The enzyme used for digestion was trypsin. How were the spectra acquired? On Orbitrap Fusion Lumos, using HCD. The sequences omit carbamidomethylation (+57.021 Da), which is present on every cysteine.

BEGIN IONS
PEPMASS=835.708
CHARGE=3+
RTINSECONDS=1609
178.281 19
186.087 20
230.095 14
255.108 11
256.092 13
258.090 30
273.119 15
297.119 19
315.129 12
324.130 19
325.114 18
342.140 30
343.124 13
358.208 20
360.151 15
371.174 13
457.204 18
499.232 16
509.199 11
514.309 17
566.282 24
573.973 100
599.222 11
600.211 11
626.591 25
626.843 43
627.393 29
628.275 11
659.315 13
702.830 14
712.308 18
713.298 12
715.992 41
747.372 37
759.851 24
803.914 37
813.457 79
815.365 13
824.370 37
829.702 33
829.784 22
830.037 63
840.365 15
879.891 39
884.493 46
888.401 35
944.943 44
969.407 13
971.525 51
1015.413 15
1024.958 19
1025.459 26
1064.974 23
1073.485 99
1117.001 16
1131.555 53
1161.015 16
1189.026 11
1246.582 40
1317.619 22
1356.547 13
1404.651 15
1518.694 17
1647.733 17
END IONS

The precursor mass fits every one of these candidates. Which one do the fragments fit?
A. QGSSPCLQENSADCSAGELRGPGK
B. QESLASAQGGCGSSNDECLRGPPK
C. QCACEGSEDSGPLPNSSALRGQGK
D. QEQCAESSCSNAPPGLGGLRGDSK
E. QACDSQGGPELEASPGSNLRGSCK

A, sequence QGSSPCLQENSADCSAGELRGPGK. Matching b and y ions: 27 for A, 1 for B, 2 for C, 2 for D and 2 for E.

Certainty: secure, 99%
Matched peaks:
- 358.21: y4
- 514.31: y5
- 627.39: y6
- 813.46: y8
- 884.49: y9
- 971.53: y10
- 1131.56: y11
- 566.28: y11(2+)
- 1246.58: y12
- 1317.62: y13
- 659.32: y13(2+)
- 1404.65: y14
- 702.83: y14(2+)
- 1518.69: y15
- 759.85: y15(2+)
- 1647.73: y16
- 824.37: y16(2+)
- 888.40: y17(2+)
- 944.94: y18(2+)
- 1024.96: y19(2+)
- 1073.49: y20(2+)
- 1117.00: y21(2+)
- 1189.03: y23(2+)
- 186.09: b2
- 273.12: b3
- 360.15: b4
- 457.20: b5
- 815.37: y16-H2O(2+)
- 879.89: y17-NH3(2+)
- 1064.97: y20-NH3(2+)
- 255.11: b3-H2O
- 256.09: b3-NH3
- 342.14: b4-H2O
- 343.12: b4-NH3
- 599.22: b6-H2O
- 600.21: b6-NH3
- 712.31: b7-H2O
- 713.30: b7-NH3
- 840.37: b8-H2O
- 969.41: b9-H2O
- 1356.55: b13-H2O
- 829.70: parent-H2O(3+)
- 830.04: parent-NH3(3+)
- 230.10: internal PC-CO
- 258.09: internal PC
- 371.17: internal PCL
- 499.23: internal PCLQ
- 628.28: internal PCLQE
- 1025.46: y19(2+) 13C